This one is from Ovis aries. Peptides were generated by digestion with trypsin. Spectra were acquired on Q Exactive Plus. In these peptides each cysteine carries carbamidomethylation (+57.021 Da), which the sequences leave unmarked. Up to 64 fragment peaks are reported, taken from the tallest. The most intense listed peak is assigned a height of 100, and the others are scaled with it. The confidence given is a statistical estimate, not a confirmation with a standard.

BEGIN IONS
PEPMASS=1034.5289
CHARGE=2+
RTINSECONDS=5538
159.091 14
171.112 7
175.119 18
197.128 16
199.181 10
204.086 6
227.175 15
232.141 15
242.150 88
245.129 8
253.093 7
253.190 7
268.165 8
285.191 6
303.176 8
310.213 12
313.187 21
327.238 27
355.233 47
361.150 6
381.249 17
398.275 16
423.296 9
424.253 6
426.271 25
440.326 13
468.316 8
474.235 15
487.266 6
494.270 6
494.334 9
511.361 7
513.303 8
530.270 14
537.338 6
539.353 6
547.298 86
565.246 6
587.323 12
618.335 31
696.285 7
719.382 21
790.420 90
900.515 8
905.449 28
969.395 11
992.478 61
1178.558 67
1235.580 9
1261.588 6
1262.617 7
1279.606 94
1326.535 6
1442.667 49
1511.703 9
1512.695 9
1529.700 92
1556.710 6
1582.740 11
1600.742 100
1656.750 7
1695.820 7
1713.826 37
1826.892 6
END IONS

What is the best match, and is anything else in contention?
GALLLASYTWSDATAPFAGR
Match probability: 0.99

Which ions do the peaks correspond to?
| m/z | ion |
|---|---|
| 159.091 | imm W |
| 175.119 | y1 |
| 199.181 | internal LL-CO |
| 227.175 | internal LL |
| 232.141 | y2 |
| 242.150 | b3 |
| 245.129 | internal PF |
| 303.176 | y3 |
| 327.238 | a4 |
| 355.233 | b4 |
| 440.326 | a5 |
| 468.316 | b5 |
| 511.361 | a6 |
| 530.270 | y5-NH3 |
| 539.353 | b6 |
| 547.298 | y5 |
| 618.335 | y6 |
| 719.382 | y7 |
| 790.420 | y8 |
| 905.449 | y9 |
| 992.478 | y10 |
| 1178.558 | y11 |
| 1261.588 | y12-H2O |
| 1279.606 | y12 |
| 1442.667 | y13 |
| 1511.703 | y14-H2O |
| 1512.695 | y14-H2O iso1 |
| 1529.700 | y14 |
| 1582.740 | y15-H2O |
| 1600.742 | y15 |
| 1695.820 | y16-H2O |
| 1713.826 | y16 |
| 1826.892 | y17 |

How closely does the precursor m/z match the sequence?
The mass error is +0.3 ppm, as the calculated m/z is 1034.5285.